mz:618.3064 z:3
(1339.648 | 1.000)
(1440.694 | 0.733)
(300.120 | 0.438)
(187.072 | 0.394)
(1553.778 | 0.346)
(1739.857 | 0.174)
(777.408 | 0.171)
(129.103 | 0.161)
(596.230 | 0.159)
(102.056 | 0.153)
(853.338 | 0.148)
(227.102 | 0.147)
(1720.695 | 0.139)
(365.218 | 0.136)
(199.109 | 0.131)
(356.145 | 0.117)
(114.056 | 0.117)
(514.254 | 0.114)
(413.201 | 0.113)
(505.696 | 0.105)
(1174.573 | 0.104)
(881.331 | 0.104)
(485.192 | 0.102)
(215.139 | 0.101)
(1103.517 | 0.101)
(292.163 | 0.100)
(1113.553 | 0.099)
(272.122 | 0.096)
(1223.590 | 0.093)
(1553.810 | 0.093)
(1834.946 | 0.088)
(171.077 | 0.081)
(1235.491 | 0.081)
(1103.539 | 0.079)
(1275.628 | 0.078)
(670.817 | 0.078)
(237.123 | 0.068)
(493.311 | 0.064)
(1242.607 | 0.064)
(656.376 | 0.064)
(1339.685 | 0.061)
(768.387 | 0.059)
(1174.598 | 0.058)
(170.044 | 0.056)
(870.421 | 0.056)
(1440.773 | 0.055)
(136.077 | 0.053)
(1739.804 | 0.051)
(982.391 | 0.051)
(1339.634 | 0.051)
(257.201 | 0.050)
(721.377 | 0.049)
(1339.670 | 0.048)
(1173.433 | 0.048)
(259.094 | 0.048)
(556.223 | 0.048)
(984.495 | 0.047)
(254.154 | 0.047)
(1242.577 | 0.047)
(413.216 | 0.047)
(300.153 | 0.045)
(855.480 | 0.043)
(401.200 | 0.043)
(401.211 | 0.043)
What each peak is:
* 237.123 = y_2 +AF
* 365.218 = y_3 +K
* 493.311 = y_4 +K
* 656.376 = y_5 +Y
* 855.480 = y_7 +AQ
* 1113.553 = y_9 +EE
* 1242.607 = y_10 +E
* 1339.648 = y_11 +P
* 1440.694 = y_12 +T
* 1553.778 = y_13 +L
* 777.408 = y_13 2+
* 1739.857 = y_15 +GE
* 870.421 = y_15 2+
* 114.056 = b_1 +(ac)-A
* 171.077 = b_2 +G
* 300.120 = b_3 +E
* 413.201 = b_4 +L
* 514.254 = b_5 +T
* 768.387 = y_13-H2O 2+
* 272.122 = a_3
* 187.072 = int GE
* 199.109 = int TP
* 215.139 = int LT
* 227.102 = int PE
* 259.094 = int EE
* 292.163 = int YK
* 300.153 = int GEL
* 356.145 = int PEE
* 401.200 = int GELT
* 556.223 = int PEEEA
* 102.056 = immonium E
* 136.077 = immonium Y
Interpretation: (ac)-AGELTPEEEAQYKKAF (99%)
Modified residues: acetylation on the N-terminus
Calculated monoisotopic mass: 1851.8891 Da
Precursor mass error: +4.5 ppm
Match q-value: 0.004
Residues the ladder does not order: A10-Q11, A15-F16

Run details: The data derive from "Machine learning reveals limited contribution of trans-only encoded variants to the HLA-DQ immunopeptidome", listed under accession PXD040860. Sample origin: Homo sapiens. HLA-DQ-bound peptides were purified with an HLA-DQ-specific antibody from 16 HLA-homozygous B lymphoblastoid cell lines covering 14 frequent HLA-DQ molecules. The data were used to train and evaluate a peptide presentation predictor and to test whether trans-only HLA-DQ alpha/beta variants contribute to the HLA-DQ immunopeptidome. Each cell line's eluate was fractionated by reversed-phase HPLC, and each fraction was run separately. Digestion enzyme: none used. Spectra from TripleTOF 5600.